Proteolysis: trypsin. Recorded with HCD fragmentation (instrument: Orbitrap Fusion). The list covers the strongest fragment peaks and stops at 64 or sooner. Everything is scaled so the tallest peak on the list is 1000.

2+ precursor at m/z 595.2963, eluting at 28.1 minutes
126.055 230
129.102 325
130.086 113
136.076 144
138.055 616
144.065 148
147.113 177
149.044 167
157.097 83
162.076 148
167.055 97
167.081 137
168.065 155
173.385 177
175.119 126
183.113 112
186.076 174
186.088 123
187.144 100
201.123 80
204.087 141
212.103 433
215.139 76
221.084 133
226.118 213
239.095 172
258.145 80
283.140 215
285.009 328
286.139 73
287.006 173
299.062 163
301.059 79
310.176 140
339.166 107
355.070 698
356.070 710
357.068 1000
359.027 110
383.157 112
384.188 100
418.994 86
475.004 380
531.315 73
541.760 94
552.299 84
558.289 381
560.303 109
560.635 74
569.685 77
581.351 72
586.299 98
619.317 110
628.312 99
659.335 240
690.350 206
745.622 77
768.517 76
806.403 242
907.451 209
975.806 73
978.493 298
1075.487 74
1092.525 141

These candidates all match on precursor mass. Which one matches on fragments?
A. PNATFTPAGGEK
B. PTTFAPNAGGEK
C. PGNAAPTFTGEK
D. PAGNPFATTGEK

Answer A: PNATFTPAGGEK.

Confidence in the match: secure
What each peak is:
147.113 → y(1)
558.289 → y(6)
659.335 → y(7)
806.403 → y(8)
907.451 → y(9)
978.493 → y(10)
1092.525 → y(11)
212.103 → b(2)
283.140 → b(3)
384.188 → b(4)
129.102 → y(1)-H2O
130.086 → y(1)-NH3
258.145 → y(2)-H2O
186.088 → internal-AGG
226.118 → internal-PAG